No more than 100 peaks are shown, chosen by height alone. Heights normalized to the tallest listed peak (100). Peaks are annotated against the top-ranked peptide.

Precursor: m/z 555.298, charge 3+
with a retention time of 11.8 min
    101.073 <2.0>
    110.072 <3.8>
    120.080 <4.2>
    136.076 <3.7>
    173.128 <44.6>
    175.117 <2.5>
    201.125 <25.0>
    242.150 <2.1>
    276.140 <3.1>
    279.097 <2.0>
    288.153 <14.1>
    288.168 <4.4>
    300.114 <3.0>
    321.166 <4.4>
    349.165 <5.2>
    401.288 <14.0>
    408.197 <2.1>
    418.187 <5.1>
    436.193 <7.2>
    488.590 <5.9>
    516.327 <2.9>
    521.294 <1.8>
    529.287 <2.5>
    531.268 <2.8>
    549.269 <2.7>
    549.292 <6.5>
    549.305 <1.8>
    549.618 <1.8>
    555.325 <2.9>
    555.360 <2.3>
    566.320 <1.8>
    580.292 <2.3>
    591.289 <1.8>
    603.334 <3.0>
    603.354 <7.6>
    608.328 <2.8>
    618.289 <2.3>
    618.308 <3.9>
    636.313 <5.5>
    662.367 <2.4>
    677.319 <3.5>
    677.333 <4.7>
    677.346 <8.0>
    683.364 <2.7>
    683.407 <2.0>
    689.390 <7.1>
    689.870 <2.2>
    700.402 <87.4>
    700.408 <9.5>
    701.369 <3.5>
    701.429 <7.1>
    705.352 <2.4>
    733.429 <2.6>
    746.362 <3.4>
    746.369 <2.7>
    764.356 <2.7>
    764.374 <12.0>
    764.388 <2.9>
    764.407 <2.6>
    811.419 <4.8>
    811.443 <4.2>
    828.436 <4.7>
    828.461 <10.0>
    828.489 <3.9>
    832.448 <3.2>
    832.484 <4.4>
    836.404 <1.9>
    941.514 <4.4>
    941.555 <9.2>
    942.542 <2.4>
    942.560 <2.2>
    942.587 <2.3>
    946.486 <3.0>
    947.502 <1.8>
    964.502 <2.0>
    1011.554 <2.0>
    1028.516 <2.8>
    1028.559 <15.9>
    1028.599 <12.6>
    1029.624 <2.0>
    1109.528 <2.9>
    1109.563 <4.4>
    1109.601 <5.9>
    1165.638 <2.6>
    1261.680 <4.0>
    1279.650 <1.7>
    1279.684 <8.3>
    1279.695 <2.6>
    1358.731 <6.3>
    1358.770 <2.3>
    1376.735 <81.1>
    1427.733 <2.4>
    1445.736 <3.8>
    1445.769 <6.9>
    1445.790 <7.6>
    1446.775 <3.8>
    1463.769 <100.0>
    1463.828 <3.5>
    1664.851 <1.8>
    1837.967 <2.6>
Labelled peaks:
175.117,y1 +R
401.288,y3 +IL
603.354,y5 +SD
700.402,y6 +P
828.461,y7 +Q
941.555,y8 +L
1028.559,y9 +S
1165.638,y10 +H
1279.684,y12 +GG
1376.735,y13 +P
1463.769,y14 +S
488.590,y14^3
201.125,b2 +SL
288.153,b3 +S
636.313,b7
964.502,b10 +SLQ
531.268,b11^2 +P
683.364,y6-NH3
811.419,y7-NH3
1011.554,y9-NH3
1261.680,y12-H2O
1358.731,y13-H2O
1445.736,y14-H2O
618.308,b7-H2O
946.486,b10-H2O
173.128,a2
549.292,prec-H2O^3
549.618,prec-NH3^3
832.448,prec^2
242.150,int LQ
349.165,int PGGH
436.193,int PGGHS
101.073,imm Q
110.072,imm H
942.560,y8 iso1
Top hit: SLSPGGHSLQPSDILR (secure, 99%)
PTMs: none
Calculated mass: 1662.8689 Da
Cleavages seen: 11 of 15
Neutral mass: 1662.872 Da
Order not fixed by the main ion series: S1-L2, S12-D13

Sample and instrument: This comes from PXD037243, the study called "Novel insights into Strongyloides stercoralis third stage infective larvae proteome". Organism of origin: Strongyloides stercoralis. Sample details: material: infective third-stage larvae (iL3); time: 3 days agar plate culture; extract: RapiGest SF in TEAB lysate, tryptic digest. For digestion, trypsin was used. Instrument for these spectra: TripleTOF 5600.